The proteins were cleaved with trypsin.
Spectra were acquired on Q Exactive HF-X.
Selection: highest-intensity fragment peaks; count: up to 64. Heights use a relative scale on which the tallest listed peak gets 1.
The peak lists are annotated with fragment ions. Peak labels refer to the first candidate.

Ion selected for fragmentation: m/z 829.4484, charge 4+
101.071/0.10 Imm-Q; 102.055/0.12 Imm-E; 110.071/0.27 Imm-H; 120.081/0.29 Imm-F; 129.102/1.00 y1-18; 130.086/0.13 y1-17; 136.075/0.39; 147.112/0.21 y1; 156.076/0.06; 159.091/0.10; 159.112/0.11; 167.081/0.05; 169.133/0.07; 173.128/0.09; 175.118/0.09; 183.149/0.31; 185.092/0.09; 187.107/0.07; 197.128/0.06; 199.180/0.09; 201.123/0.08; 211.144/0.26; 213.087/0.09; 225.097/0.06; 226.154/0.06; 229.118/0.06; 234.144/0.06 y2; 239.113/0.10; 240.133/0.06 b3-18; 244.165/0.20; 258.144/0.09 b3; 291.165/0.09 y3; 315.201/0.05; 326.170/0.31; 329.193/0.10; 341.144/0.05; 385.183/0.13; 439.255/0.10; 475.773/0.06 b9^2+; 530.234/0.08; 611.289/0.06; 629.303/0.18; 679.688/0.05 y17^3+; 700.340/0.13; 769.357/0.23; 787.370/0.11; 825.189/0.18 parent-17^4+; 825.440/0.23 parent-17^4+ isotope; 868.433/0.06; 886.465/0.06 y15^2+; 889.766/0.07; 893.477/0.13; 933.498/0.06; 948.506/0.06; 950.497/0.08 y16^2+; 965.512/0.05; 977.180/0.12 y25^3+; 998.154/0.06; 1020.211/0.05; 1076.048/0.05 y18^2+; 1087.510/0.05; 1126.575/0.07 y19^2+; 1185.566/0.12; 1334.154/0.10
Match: SGLKSHVLQLTNHQVHRLEEELQFSLGSK
Match confidence: good, 90%
Mods: none
Molecular formula: C145H236N44O45
Mass error: +3.4 ppm
Bonds covered: 11 of 28
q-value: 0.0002
Measured neutral mass: 3313.764 Da
Stretches of unproven order: S1-L3, S5-Q9, V15-L26